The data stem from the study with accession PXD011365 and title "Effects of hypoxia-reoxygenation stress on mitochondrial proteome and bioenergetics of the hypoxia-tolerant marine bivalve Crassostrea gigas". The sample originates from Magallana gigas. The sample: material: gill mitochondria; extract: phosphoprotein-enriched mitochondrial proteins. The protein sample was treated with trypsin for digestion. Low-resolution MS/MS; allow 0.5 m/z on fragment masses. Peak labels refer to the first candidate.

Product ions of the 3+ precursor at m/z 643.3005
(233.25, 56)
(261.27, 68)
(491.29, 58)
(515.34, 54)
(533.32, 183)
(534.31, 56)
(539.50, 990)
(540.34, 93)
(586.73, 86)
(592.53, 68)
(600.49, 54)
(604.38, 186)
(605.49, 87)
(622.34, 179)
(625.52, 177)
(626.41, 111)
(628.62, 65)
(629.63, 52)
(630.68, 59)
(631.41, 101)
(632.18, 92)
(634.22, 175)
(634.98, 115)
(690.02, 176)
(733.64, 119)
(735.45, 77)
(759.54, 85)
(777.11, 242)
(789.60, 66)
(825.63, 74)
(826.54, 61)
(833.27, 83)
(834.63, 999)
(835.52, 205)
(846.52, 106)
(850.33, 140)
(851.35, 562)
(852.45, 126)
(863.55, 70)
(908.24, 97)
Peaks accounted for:
  631.41 y5
  539.50 y9^2
  690.02 y11^2 +WD
  733.64 y12^2 +S
  777.11 y13^2 +S
  834.63 y14^2 +D
  908.24 y15^2 +F
  261.27 b2 +LF
  851.35 b7
  833.27 b7-H2O
  233.25 a2
  852.45 b7 M+1
Likeliest peptide: LFDSSWDPHDPQTNLR (very high)
PTMs: none
Chemical formula: C85H122N24O28
Theoretical neutral mass: 1926.8860 Da
Error: -3.3 ppm
Backbone bonds with an ion: 7 of 15